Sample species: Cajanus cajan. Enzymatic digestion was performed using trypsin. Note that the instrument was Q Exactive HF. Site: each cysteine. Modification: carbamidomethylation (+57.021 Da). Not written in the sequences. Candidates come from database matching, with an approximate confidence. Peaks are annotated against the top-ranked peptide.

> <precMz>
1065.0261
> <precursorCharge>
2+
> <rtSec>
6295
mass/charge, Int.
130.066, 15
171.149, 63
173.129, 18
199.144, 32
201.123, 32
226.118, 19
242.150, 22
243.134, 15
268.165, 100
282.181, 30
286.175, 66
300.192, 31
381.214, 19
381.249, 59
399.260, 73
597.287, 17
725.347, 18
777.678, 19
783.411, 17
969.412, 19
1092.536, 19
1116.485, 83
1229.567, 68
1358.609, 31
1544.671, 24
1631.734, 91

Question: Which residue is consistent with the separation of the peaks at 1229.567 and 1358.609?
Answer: The observed gap, 129.042, agrees with the residue mass of glutamate (E), 129.043.

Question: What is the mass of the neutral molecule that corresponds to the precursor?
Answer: That works out to 2128.038 Da: (m/z − 1.00728) × 2.

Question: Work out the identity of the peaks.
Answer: 381.214 -> y3+, 597.287 -> y5+, 725.347 -> y6+, 969.412 -> y8+, 1116.485 -> y9+, 1229.567 -> y10+, 1358.609 -> y11+, 1631.734 -> y13+, 199.144 -> b2+, 286.175 -> b3+, 399.260 -> b4+, 268.165 -> b3-H2O+, 381.249 -> b4-H2O+, 171.149 -> a2+, 173.129 -> SL-CO internal, 201.123 -> SL internal, 243.134 -> EL internal, 282.181 -> VSL-H2O internal, 300.192 -> VSL internal

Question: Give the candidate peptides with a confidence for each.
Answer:
- VVSLVSWELFDEQSEAYK, firm

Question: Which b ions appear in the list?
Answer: b2, b3 and b4.

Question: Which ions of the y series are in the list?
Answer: y3, y5, y6, y8, y9, y10, y11 and y13.